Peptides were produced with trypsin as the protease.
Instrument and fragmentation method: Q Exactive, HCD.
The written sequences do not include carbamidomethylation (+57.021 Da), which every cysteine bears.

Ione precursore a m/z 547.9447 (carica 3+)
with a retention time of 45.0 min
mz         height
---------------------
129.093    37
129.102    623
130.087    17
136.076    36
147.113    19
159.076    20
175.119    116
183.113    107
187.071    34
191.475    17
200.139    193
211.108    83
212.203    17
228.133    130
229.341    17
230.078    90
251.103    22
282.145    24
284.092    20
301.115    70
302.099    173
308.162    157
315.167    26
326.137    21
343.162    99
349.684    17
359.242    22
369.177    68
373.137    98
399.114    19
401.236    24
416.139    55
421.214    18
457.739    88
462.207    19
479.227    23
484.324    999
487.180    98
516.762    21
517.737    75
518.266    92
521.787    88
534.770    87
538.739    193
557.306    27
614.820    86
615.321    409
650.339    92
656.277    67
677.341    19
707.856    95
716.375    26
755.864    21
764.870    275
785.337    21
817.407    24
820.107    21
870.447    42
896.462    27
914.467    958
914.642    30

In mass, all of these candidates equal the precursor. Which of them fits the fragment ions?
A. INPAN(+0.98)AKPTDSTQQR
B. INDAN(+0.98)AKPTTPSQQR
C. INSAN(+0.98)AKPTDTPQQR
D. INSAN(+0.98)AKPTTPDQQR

Result: B, INDAN(+0.98)AKPTTPSQQR. Matches (b and y ions) = 4 for A, 16 for B, 5 for C and 5 for D.

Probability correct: 99%
Assigned peaks: 159.076 -> DA-CO internal, 175.119 -> y1+, 187.071 -> DA internal, 200.139 -> a2+, 211.108 -> b2-NH3+, 228.133 -> b2+, 230.078 -> ND internal, 301.115 -> NDA internal, 302.099 -> DAN(+0.98) internal, 308.162 -> y5++, 315.167 -> a3+, 326.137 -> b3-NH3+, 343.162 -> b3+, 349.684 -> y6-H2O++, 373.137 -> DAN(+0.98)A internal, 416.139 -> NDAN(+0.98) internal, 457.739 -> y8++, 518.266 -> y4+, 521.787 -> y9++, 557.306 -> y10++, 614.820 -> y11++, 615.321 -> y5+, 650.339 -> y12++, 707.856 -> y13++, 716.375 -> y6+, 755.864 -> y14-H2O++, 764.870 -> y14++, 817.407 -> y7+, 896.462 -> y8-H2O+, 914.467 -> y8+